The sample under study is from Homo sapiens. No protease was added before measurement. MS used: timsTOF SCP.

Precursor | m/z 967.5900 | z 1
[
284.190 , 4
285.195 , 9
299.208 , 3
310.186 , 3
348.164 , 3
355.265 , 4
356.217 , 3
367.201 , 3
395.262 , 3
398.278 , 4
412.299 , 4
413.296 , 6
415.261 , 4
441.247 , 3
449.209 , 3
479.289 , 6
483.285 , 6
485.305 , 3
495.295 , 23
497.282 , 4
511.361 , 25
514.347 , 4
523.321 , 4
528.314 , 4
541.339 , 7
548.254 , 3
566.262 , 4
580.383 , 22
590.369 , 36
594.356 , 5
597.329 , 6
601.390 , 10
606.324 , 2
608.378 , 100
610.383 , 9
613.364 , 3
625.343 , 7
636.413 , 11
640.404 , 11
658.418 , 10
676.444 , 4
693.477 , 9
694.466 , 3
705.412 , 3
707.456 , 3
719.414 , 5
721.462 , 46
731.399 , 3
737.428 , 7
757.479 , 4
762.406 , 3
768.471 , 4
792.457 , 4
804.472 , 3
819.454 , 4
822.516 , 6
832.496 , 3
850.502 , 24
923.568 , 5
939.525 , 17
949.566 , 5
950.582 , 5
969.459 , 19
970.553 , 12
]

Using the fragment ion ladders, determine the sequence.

Converting the precursor at m/z 967.5900 (1+) to neutral mass gives 966.583 Da.

y series | from C-terminus | start H2O + H+ (19.018):
y ion 601.390: +582.372 = an unread stretch
y ion 658.418: +57.028 = G
y ion 757.479: +99.061 = V
From the final y ion to the full peptide (MH+): 210.11 = an unread stretch

Reading from the N-terminal end, the b series starts at a proton (1.007):
b ion 310.186: +309.179 = an unread stretch
b ion 367.201: +57.015 = G
b ion 495.295: +128.094 = K
b ion 608.378: +113.083 = L/I
b ion 721.462: +113.084 = L/I
b ion 850.502: +129.040 = E
Interval from the last b ion to the full peptide (MH+ less H2O): 99.08 = V

Partial sequence: [gap 210.11]VGKLLEV. Read L as L or I.

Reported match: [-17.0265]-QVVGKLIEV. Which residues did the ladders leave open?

210.11: [-17.0265]-QV, 210.100 by calculation
Calculated mass 966.575 Da; observed 966.583 Da.

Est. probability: 99%
Peak identities: b6 = 608.378, b7 = 721.462, b6-H2O = 590.369, b8 = 850.502, b5 = 495.295, a6 = 580.383, y6-H2O = 640.404, y5 = 601.390, y6 = 658.418, internal-VGK = 285.195, a7 = 693.477, a8 = 822.516, p-H2O = 949.566, p-NH3 = 950.582, internal-VGKL = 398.278, internal-KLI = 355.265, internal-GKLI = 412.299, y7 = 757.479, internal-LIE = 356.217, b3 = 310.186, b4 = 367.201, internal-GKL = 299.208, b8-H2O = 832.496